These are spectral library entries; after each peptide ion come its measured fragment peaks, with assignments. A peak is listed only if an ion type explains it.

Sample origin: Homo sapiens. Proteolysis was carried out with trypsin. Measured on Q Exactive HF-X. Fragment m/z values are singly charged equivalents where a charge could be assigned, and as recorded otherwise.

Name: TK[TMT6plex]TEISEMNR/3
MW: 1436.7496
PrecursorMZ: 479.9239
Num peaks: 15
102.055 15 imm(E)
112.087 7 imm(R-NH3)
158.093 8 y1-NH3
175.120 45 y1
230.171 100 cleaved tag
272.136 10 y2-NH3
420.204 12 y3
441.303 5 b2-H2O
459.314 32 b2
542.350 6 b3-H2O
549.247 8 y4
636.279 33 y5
661.412 5 a4
689.405 12 b4
749.363 18 y6
P(correct): 0.99